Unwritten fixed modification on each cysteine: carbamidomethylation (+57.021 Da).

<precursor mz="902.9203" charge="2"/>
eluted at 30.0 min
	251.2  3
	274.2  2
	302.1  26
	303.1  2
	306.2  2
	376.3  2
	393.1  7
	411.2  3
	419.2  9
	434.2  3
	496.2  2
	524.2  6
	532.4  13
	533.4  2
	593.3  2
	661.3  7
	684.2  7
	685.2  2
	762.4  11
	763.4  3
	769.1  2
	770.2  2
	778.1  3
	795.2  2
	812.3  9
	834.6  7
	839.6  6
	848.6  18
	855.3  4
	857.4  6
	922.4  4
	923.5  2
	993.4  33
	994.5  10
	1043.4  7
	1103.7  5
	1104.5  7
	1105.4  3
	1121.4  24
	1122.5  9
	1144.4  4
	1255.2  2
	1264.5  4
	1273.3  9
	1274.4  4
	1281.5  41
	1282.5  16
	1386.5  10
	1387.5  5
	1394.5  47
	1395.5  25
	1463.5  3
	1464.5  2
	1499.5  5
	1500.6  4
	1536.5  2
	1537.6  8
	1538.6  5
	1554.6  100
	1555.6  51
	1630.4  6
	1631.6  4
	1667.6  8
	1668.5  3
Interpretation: HLCLCQACTEILMR 99%
Modified residues: only the fixed ones
Formula: C73H125N23O22S4
Calculated monoisotopic mass: 1803.8252 Da
Precursor mass error: +0.4 ppm
Explained intensity: 83%
Taxon: Homo sapiens
Precursor neutral mass: 1803.826 Da
Peak assignments: 306.2 (y2) | 419.2 (y3) | 532.4 (y4) | 661.3 (y5) | 762.4 (y6) | 922.4 (y7) | 993.4 (y8) | 1121.4 (y9) | 1281.5 (y10) | 1394.5 (y11) | 1554.6 (y12) | 1667.6 (y13) | 251.2 (b2) | 411.2 (b3) | 524.2 (b4) | 684.2 (b5) | 812.3 (b6) | 1043.4 (b8) | 1144.4 (b9) | 1273.3 (b10) | 1386.5 (b11) | 1104.5 (y9-NH3) | 1264.5 (y10-NH3) | 1537.6 (y12-NH3) | 393.1 (b3-H2O) | 795.2 (b6-NH3) | 496.2 (a4) | 855.3 (a7) | 533.4 (y4 13C) | 685.2 (b5 13C) | 763.4 (y6 13C) | 923.5 (y7 13C) | 994.5 (y8 13C) | 1105.4 (y9-NH3 13C) | 1122.5 (y9 13C) | 1274.4 (b10 13C) | 1282.5 (y10 13C) | 1387.5 (b11 13C) | 1395.5 (y11 13C) | 1538.6 (y12-NH3 13C) | 1555.6 (y12 13C) | 1668.5 (y13 13C)

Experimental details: The material is from Homo sapiens. Conditions of this sample: material: gel band from GST pull-down; extract: in-gel tryptic digest of silver-stained SDS-PAGE band. Peptides were produced with trypsin as the protease. Data were collected with CID fragmentation on LTQ FT Ultra. Fragment masses are of low resolution, good to about 0.5 m/z.